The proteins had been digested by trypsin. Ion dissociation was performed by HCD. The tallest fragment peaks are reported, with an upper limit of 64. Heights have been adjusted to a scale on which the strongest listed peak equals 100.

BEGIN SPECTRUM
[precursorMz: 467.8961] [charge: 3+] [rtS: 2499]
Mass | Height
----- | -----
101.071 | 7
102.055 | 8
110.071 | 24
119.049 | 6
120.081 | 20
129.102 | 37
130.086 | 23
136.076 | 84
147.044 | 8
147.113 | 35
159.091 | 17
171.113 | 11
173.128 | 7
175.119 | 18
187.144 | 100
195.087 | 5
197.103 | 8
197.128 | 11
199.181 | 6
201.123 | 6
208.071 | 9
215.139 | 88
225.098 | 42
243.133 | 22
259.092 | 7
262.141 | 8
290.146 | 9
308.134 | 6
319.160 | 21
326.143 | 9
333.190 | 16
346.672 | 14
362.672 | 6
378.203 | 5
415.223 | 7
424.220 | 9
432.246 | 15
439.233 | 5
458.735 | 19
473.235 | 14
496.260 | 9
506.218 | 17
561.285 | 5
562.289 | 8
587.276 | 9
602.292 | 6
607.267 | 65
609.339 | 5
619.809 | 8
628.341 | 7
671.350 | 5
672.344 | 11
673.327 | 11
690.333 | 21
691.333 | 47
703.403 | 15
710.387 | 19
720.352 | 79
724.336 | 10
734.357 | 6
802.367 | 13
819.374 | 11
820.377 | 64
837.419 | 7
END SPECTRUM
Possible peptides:
  YGGTSVLHNPNDK	0.99
Molecular formula: C60H92N18O21; Theoretical neutral mass: 1400.6684 Da; Error: -1.4 ppm; Cleavages seen: 7 of 12; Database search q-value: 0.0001; Order not fixed by the main ion series: G2-V6, P10-N11
What each peak is: 136.076: imm. Y, 129.102: y1-H2O, 147.113: y1, 110.071: imm. H, 130.086: y1-NH3, 473.235: y4, 724.336: y6, 587.276: y5, 262.141: y2, 619.809: y12++, 837.419: y7, 362.672: y6++